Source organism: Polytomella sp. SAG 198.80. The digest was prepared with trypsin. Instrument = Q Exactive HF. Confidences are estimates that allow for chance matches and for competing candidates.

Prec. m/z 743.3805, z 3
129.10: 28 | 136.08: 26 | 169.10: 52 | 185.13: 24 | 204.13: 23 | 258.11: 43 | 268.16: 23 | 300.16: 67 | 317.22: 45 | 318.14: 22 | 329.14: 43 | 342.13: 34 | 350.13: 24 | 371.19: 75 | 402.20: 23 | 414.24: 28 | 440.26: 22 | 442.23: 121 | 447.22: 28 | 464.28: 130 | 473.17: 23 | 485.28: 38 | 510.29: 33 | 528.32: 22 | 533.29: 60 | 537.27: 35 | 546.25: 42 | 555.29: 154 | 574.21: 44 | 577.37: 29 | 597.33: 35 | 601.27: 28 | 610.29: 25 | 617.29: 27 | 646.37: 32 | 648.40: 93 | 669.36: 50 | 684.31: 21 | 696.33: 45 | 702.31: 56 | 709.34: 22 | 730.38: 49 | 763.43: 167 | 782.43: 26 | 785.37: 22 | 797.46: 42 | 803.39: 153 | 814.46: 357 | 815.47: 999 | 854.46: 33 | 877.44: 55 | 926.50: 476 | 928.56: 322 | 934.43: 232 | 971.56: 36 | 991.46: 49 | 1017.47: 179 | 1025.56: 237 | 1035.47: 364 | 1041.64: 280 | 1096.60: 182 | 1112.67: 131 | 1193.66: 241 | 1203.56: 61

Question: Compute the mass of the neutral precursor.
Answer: The value is 2227.120 Da, the product of (m/z − 1.00728) and 3.

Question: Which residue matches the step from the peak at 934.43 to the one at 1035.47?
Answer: With a residue mass of 101.05, threonine (T) matches the gap of 101.04.

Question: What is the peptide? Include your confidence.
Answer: YGIKPEDMTPAVYDAIFLGK
Conf.: 99%

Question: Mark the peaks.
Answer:
y2	204.13
y3	317.22
y4	464.28
y5	577.37
y6	648.40
y7	763.43
y8	926.50
y9	1025.56
y10	1096.60
y11	1193.66
y11++	597.33
b7	803.39
b7++	402.20
b8	934.43
b9	1035.47
b11	1203.56
y1-H2O	129.10
b7-H2O	785.37
b9-H2O	1017.47
int(PA)	169.10
int(AI)	185.13
int(PAV)	268.16
int(DAI)	300.16
int(PED)	342.13
int(YDA)	350.13
int(DAIF)	447.22
int(PEDM)	473.17
int(PAVYD)	546.25
int(PEDMT)	574.21
Imm-Y	136.08

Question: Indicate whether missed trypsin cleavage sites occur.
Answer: No missed sites.